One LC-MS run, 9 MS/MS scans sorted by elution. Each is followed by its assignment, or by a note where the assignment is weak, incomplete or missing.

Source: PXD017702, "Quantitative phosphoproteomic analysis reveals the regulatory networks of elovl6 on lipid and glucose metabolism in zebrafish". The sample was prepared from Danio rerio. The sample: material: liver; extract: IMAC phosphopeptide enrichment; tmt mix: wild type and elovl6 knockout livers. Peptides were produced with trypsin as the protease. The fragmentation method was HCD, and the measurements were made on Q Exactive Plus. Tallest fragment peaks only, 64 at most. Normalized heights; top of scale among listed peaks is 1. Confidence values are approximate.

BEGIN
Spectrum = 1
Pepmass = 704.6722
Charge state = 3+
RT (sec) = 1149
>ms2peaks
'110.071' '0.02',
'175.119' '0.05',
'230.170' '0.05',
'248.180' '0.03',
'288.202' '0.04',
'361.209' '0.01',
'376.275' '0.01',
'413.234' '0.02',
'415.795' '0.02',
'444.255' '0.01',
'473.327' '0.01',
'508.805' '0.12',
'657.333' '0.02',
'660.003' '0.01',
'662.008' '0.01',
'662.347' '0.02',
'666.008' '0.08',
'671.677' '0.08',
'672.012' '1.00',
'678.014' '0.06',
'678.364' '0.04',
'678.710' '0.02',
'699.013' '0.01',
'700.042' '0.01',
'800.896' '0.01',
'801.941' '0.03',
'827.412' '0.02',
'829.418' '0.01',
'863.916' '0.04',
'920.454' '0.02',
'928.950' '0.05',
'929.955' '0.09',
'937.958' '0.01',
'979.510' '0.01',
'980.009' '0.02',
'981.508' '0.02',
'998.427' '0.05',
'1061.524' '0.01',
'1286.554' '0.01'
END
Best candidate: (tmt)-MSSSSSSDSGTK(tmt)GS(ph)IR
Estimated probability: 75%
Lower-ranked matches: (tmt)-MSSSSSSDS(ph)GTK(tmt)GSIR (confidence 10%)
Assignments for the leading candidate:
| m/z | ion |
|---|---|
| 175.119 | y1 |
| 230.170 | intact tag |
| 288.202 | y2 |
| 361.209 | b1 |
| 508.805 | y8-H3PO4++ |
| 672.012 | precursor-H3PO4+++ |
| 800.896 | b12++ |
| 827.412 | y15-H3PO4++ |
| 863.916 | b14-H3PO4++ |
| 920.454 | b15-H3PO4++ |
| 998.427 | b8 |

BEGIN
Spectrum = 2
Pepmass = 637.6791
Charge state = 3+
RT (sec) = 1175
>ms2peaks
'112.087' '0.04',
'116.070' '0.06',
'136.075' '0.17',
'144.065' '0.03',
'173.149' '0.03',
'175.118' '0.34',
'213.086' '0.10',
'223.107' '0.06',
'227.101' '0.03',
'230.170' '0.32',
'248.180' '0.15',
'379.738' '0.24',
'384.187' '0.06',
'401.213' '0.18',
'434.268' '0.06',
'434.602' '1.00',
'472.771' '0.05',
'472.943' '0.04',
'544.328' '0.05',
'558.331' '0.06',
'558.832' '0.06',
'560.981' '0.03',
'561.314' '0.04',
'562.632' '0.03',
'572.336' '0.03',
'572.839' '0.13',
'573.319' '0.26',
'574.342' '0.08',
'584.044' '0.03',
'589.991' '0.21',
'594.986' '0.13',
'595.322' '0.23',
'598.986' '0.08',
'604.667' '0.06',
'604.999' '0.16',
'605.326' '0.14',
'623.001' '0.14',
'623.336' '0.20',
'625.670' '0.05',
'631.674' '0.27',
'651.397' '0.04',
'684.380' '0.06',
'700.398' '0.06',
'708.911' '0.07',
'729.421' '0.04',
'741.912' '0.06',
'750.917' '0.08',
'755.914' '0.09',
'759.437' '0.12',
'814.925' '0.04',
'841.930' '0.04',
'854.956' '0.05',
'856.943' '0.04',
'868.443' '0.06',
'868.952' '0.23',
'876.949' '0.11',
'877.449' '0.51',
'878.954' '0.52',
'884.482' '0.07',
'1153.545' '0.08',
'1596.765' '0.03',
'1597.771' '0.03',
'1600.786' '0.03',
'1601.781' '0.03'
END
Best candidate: (ac)-TSYTDK(tmt)GEK(tmt)PER
Estimated probability: 99%
Monoisotopic mass: 1910.0151 Da
Assignments:
| m/z | ion |
|---|---|
| 112.087 | imm(R-NH3) |
| 116.070 | a1 |
| 136.075 | imm(Y) |
| 144.065 | b1 |
| 175.118 | y1 |
| 213.086 | b2-H2O |
| 230.170 | intact tag |
| 379.738 | y4++ |
| 384.187 | y3-NH3 |
| 401.213 | y3 |
| 472.771 | y6++ |
| 544.328 | K(tmt)GE internal |
| 560.981 | y10+++ |
| 561.314 | y10+++ iso1 |
| 574.342 | TDK(tmt) internal |
| 589.991 | y11+++ |
| 631.674 | precursor-H2O+++ |
| 651.397 | y7++ |
| 700.398 | y8-NH3++ |
| 708.911 | y8++ |
| 750.917 | y9-NH3++ |
| 755.914 | b9++ |
| 759.437 | y9++ |
| 868.952 | b11++ |
| 884.482 | y11++ |
| 1153.545 | b8 |

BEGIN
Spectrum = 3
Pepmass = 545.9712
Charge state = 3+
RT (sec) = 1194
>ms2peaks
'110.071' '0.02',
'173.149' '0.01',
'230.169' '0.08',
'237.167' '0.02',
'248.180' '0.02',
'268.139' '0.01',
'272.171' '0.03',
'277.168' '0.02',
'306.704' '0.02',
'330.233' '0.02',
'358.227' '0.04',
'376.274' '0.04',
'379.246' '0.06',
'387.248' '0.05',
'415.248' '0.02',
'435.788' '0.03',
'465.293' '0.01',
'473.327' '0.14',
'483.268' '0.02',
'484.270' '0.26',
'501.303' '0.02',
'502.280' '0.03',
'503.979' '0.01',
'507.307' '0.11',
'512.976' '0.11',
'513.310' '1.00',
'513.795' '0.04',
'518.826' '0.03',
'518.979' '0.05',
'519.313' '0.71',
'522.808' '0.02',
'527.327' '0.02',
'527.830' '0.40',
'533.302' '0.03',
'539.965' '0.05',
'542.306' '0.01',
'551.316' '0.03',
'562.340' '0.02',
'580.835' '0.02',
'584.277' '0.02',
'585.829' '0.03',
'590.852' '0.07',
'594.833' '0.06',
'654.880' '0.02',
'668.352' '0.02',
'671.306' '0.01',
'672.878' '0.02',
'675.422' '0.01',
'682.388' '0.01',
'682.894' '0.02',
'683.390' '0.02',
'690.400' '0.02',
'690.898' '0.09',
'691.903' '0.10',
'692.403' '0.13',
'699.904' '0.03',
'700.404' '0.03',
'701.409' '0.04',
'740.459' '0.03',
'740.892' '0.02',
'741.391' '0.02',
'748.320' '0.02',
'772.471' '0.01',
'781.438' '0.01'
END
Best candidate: (tmt)-QGS(ph)PSLGARPK(tmt)
Estimated probability: 90%
Lower-ranked matches: (tmt)-QGSPS(ph)LGARPK(tmt) (confidence 10%)
Monoisotopic mass: 1634.8911 Da
Assignments for the leading candidate:
| m/z | ion |
|---|---|
| 230.169 | intact tag |
| 237.167 | y2++ |
| 306.704 | y3-NH3++ |
| 330.233 | a1 |
| 358.227 | b1 |
| 376.274 | y1 |
| 379.246 | y5++ |
| 415.248 | b2 |
| 435.788 | y6++ |
| 473.327 | y2 |
| 484.270 | b3-H3PO4 |
| 513.310 | precursor-H3PO4+++ |
| 518.826 | y8-H2O++ |
| 519.313 | y8-NH3++ |
| 527.830 | y8++ |
| 533.302 | b9-H3PO4++ |
| 539.965 | precursor-H2O+++ |
| 562.340 | y9-H3PO4++ |
| 590.852 | y10-H3PO4++ |
| 668.352 | b5-H3PO4 |
| 740.459 | y5-NH3 |
| 748.320 | b5-H2O |
| 781.438 | b6-H3PO4 |

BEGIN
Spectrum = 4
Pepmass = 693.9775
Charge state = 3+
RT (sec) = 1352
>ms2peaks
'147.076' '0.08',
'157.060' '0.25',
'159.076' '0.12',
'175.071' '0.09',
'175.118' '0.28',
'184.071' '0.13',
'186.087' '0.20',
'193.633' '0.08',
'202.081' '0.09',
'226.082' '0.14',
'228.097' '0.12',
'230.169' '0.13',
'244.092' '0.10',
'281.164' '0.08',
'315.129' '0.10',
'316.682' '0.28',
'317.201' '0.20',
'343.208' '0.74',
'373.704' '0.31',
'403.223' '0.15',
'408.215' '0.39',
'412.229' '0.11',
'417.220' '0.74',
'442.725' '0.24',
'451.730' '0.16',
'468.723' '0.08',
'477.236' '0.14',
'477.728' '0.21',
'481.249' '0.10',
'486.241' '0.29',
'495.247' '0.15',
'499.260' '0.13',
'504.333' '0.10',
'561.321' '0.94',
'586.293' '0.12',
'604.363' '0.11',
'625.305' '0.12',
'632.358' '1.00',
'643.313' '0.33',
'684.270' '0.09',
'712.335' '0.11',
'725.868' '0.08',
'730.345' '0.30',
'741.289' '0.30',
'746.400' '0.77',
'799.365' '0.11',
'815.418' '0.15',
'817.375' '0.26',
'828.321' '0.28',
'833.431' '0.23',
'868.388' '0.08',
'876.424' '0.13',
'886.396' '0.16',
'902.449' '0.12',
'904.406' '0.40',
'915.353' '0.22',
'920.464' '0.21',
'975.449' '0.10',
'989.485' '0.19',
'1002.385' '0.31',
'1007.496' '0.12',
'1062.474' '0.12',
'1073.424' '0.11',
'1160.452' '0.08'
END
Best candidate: (tmt)-SPFANSSSASSSGSSS(ph)PAR
Estimated probability: 98%
Monoisotopic mass: 2078.9109 Da
Assignments:
| m/z | ion |
|---|---|
| 147.076 | SS-CO internal |
| 157.060 | SS-H2O internal |
| 159.076 | SA internal |
| 175.071 | SS internal |
| 175.118 | y1 |
| 184.071 | NS-H2O internal |
| 186.087 | AN internal |
| 202.081 | NS internal |
| 230.169 | intact tag |
| 317.201 | b1 |
| 343.208 | y3 |
| 412.229 | y4-H3PO4 |
| 499.260 | y5-H3PO4 |
| 561.321 | b3 |
| 586.293 | y6-H3PO4 |
| 604.363 | a4 |
| 632.358 | b4 |
| 643.313 | y7-H3PO4 |
| 684.270 | y6 |
| 730.345 | y8-H3PO4 |
| 741.289 | y7 |
| 746.400 | b5 |
| 815.418 | b6-H2O |
| 817.375 | y9-H3PO4 |
| 828.321 | y8 |
| 833.431 | b6 |
| 902.449 | b7-H2O |
| 904.406 | y10-H3PO4 |
| 915.353 | y9 |
| 920.464 | b7 |
| 975.449 | y11-H3PO4 |
| 989.485 | b8-H2O |
| 1002.385 | y10 |
| 1007.496 | b8 |
| 1062.474 | y12-H3PO4 |
| 1073.424 | y11 |
| 1160.452 | y12 |

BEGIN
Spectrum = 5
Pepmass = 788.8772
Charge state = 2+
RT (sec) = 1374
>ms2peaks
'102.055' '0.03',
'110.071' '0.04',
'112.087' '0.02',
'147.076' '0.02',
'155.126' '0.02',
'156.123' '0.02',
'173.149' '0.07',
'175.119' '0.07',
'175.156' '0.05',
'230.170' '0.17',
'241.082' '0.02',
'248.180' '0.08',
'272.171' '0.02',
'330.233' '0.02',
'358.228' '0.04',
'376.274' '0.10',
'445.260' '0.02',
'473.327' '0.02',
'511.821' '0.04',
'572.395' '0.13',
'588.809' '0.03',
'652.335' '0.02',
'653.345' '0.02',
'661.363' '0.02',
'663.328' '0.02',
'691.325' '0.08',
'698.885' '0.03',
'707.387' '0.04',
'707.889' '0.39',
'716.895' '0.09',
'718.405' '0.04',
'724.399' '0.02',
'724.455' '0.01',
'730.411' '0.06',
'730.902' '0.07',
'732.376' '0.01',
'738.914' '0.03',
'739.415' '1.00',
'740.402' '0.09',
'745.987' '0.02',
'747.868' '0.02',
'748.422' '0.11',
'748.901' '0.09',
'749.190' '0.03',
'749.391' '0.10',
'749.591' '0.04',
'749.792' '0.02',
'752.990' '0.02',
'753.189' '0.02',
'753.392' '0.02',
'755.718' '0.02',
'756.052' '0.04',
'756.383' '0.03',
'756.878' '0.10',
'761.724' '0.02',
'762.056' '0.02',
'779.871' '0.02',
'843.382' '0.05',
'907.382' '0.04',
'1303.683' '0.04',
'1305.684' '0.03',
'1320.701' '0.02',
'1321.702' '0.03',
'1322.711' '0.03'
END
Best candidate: (tmt)-QSMDM(ox)S(ph)PVK(tmt)
Estimated probability: 90%
Monoisotopic mass: 1575.7444 Da
Assignments:
| m/z | ion |
|---|---|
| 230.170 | intact tag |
| 330.233 | a1 |
| 358.228 | b1 |
| 376.274 | y1 |
| 445.260 | b2 |
| 572.395 | y3 |
| 663.328 | a4 |
| 691.325 | b4 |
| 756.878 | precursor-CH4SO++ |
| 779.871 | precursor-H2O++ |
| 907.382 | b6-H3PO4 |

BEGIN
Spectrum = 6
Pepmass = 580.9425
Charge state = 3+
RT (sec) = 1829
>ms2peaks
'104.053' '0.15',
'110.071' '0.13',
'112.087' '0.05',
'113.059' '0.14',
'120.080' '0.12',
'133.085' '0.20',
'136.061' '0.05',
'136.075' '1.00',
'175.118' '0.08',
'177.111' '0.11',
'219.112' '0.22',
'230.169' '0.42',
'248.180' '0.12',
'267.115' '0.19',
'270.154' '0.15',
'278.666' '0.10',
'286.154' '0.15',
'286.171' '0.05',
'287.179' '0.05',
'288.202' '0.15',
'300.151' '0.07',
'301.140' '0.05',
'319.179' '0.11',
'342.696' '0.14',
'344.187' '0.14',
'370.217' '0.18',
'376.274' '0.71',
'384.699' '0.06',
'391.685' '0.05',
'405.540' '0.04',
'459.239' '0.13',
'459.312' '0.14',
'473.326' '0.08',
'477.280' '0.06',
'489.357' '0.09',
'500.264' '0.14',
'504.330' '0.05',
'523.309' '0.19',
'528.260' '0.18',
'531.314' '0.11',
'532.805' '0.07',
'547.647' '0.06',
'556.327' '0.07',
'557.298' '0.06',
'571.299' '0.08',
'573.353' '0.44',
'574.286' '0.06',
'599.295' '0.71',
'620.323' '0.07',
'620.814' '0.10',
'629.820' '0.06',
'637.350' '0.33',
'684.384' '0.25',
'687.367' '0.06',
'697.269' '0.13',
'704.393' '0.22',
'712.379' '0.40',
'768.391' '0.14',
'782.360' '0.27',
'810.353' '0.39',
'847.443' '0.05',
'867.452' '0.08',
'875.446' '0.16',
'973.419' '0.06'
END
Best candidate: (tmt)-GGDS(ph)AIYMNM(ox)K(tmt)
Estimated probability: 99%
Monoisotopic mass: 1739.8029 Da
Assignments:
| m/z | ion |
|---|---|
| 104.053 | imm(M) |
| 136.075 | imm(Y) |
| 230.169 | intact tag |
| 287.179 | y3-CH4SO++ |
| 319.179 | y3++ |
| 376.274 | y1 |
| 384.699 | y4++ |
| 459.239 | b3 |
| 459.312 | y2-CH4SO |
| 523.309 | y2 |
| 528.260 | b4-H3PO4 |
| 573.353 | y3-CH4SO |
| 599.295 | b5-H3PO4 |
| 620.323 | y3-NH3 |
| 637.350 | y3 |
| 697.269 | b5 |
| 704.393 | y4-CH4SO |
| 712.379 | b6-H3PO4 |
| 768.391 | y4 |
| 782.360 | a6 |
| 810.353 | b6 |
| 867.452 | y5-CH4SO |
| 875.446 | b7-H3PO4 |
| 973.419 | b7 |

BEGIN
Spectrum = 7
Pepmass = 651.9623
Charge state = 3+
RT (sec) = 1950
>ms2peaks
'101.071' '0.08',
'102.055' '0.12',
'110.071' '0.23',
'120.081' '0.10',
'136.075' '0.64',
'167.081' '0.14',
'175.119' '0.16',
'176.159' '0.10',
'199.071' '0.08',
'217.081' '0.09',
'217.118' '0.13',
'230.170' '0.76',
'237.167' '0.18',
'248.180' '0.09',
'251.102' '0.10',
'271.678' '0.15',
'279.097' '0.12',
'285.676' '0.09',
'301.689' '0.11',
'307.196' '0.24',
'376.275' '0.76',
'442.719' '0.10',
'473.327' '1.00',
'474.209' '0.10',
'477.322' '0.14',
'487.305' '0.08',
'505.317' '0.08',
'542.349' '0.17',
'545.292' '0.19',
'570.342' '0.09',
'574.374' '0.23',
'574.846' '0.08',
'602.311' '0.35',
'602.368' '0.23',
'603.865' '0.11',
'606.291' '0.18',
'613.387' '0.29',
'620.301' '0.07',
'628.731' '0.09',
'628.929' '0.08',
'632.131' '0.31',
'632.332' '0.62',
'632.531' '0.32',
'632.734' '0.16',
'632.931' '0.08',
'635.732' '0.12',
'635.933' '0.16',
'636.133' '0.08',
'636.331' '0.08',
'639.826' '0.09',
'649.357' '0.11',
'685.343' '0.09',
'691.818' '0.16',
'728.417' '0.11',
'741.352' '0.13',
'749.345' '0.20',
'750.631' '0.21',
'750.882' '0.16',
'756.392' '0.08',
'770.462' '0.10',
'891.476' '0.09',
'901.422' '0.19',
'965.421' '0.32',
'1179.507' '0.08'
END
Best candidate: (tmt)-WEGM(ox)TDYDAS(ph)PK(tmt)
Estimated probability: 99%
Monoisotopic mass: 1952.8633 Da
Assignments:
| m/z | ion |
|---|---|
| 102.055 | imm(E) |
| 136.075 | imm(Y) |
| 230.170 | intact tag |
| 237.167 | y2++ |
| 271.678 | y3-H3PO4++ |
| 307.196 | y4-H3PO4++ |
| 376.275 | y1 |
| 473.327 | y2 |
| 542.349 | y3-H3PO4 |
| 545.292 | b2 |
| 602.311 | b3 |
| 613.387 | y4-H3PO4 |
| 728.417 | y5-H3PO4 |
| 749.345 | b4 |
| 891.476 | y6-H3PO4 |
| 901.422 | b6-CH4SO |
| 965.421 | b6 |
| 1179.507 | b8-CH4SO |

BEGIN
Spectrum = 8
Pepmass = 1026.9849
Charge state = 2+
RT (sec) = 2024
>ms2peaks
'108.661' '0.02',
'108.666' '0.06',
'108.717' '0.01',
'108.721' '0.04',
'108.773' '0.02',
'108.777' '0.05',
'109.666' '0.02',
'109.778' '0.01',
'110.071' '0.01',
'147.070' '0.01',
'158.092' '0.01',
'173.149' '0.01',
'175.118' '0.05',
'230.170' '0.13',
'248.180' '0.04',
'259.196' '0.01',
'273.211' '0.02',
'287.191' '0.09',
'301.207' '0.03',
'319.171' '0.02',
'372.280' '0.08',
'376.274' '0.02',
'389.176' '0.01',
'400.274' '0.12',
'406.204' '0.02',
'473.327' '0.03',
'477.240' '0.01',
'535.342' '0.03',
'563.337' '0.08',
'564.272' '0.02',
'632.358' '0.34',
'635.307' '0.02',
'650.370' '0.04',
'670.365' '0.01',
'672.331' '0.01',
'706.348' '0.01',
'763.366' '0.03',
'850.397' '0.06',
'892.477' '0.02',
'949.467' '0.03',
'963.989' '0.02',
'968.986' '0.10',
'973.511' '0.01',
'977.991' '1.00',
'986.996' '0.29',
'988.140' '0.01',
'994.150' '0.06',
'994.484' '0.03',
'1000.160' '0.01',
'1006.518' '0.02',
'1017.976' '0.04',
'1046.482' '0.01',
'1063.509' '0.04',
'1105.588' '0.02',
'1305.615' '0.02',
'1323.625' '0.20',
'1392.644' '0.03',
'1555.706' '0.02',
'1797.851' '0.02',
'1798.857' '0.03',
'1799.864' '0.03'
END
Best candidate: (tmt)-GLYS(ph)PYNVSGAASASGSR
Estimated probability: 99%
Monoisotopic mass: 2051.9516 Da
Assignments:
| m/z | ion |
|---|---|
| 158.092 | y1-NH3 |
| 175.118 | y1 |
| 230.170 | intact tag |
| 259.196 | a1 |
| 287.191 | b1 |
| 319.171 | y3 |
| 372.280 | a2 |
| 389.176 | y4-NH3 |
| 400.274 | b2 |
| 406.204 | y4 |
| 477.240 | y5 |
| 535.342 | a3 |
| 563.337 | b3 |
| 564.272 | y6 |
| 632.358 | b4-H3PO4 |
| 635.307 | y7 |
| 706.348 | y8 |
| 763.366 | y9 |
| 850.397 | y10 |
| 892.477 | b6-H3PO4 |
| 949.467 | y11 |
| 977.991 | precursor-H3PO4++ |
| 1006.518 | b7-H3PO4 |
| 1017.976 | precursor-H2O++ |
| 1046.482 | y12-NH3 |
| 1063.509 | y12 |
| 1105.588 | b8-H3PO4 |
| 1305.615 | y14-H2O |
| 1323.625 | y14 |
| 1392.644 | y15-H3PO4 |
| 1555.706 | y16-H3PO4 |

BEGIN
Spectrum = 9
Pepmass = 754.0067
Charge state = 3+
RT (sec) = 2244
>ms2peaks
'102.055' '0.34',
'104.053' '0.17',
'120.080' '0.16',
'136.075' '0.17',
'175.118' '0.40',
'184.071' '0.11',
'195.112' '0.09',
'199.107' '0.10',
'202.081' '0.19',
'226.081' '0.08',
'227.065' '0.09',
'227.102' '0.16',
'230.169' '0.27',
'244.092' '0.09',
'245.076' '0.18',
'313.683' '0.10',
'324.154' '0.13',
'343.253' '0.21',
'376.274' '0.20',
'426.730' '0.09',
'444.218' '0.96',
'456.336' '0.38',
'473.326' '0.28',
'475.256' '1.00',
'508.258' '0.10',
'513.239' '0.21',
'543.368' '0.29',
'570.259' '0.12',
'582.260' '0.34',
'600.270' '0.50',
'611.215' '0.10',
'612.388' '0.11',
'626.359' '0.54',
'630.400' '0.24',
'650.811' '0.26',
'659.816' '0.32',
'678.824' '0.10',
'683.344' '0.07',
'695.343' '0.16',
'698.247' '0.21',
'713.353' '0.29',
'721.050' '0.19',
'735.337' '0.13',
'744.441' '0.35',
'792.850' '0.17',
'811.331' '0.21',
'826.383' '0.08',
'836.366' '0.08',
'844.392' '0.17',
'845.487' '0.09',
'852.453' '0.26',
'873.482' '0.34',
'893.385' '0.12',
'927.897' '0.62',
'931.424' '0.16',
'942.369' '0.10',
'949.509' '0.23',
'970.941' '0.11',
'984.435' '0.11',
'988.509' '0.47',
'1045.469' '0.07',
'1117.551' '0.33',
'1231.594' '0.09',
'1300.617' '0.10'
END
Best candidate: (tmt)-LLSSNEDENSMLSS(ph)PGDR
Estimated probability: 99%
Monoisotopic mass: 2258.9929 Da
Assignments:
| m/z | ion |
|---|---|
| 102.055 | imm(E) |
| 104.053 | imm(M) |
| 175.118 | y1 |
| 184.071 | SN-H2O internal |
| 202.081 | SN internal |
| 226.081 | NE-H2O internal |
| 227.065 | ED-H2O internal |
| 230.169 | intact tag |
| 244.092 | NE internal |
| 245.076 | ED internal |
| 343.253 | b1 |
| 444.218 | y4 |
| 456.336 | b2 |
| 513.239 | y5-H3PO4 |
| 543.368 | b3 |
| 600.270 | y6-H3PO4 |
| 611.215 | y5 |
| 612.388 | b4-H2O |
| 630.400 | b4 |
| 698.247 | y6 |
| 713.353 | y7-H3PO4 |
| 744.441 | b5 |
| 811.331 | y7 |
| 844.392 | y8-H3PO4 |
| 845.487 | a6 |
| 873.482 | b6 |
| 931.424 | y9-H3PO4 |
| 942.369 | y8 |
| 988.509 | b7 |
| 1045.469 | y10-H3PO4 |
| 1117.551 | b8 |
| 1231.594 | b9 |
| 1300.617 | b10-H2O |